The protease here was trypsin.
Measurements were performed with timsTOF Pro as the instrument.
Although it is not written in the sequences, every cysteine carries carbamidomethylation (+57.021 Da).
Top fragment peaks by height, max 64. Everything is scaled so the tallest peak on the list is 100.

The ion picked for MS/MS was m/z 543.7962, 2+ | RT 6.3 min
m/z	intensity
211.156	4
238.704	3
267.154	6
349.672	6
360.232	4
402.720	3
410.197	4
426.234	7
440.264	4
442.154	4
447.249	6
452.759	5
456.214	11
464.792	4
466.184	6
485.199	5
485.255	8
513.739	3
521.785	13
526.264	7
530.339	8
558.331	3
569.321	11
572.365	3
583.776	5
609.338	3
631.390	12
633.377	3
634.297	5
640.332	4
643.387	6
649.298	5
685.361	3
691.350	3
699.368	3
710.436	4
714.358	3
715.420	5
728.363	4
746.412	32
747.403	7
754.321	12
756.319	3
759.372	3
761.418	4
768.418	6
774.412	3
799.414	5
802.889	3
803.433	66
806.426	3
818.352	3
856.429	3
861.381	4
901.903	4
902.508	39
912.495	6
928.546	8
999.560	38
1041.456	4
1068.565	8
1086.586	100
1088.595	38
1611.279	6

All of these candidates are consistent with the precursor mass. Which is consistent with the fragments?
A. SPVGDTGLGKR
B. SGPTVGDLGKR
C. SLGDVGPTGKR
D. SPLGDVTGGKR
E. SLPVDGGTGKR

A, peptide SPVGDTGLGKR. A count of matched b and y ions gives 9 for A, 3 for B, 4 for C, 4 for D and 3 for E.

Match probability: 99%
What each peak is: 1086.586 p | 803.433 y8 | 902.508 y9 | 999.560 y10 | 746.412 y7 | 631.390 y6 | 456.214 b5 | 530.339 y5 | 912.495 b10 | 360.232 y3